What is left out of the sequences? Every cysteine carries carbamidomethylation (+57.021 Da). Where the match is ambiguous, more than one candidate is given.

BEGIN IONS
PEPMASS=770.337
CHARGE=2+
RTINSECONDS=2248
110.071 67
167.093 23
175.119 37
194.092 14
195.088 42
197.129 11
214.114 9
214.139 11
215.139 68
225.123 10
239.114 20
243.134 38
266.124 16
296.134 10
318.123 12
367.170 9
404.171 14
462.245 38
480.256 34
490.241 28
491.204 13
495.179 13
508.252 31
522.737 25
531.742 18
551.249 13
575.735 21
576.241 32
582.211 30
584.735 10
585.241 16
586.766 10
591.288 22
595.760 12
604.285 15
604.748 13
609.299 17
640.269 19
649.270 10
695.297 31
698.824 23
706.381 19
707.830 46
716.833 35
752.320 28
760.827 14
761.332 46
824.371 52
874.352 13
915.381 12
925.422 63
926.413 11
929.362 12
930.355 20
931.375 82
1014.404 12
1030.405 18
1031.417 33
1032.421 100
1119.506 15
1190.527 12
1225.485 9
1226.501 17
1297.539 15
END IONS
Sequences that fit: not identified
Measured neutral mass: 1538.659 Da

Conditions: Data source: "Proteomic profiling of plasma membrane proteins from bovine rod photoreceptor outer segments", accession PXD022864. The study covers Bos taurus and Mus musculus. Proteolysis was carried out with trypsin. Spectra were recorded on Q Exactive HF using HCD fragmentation.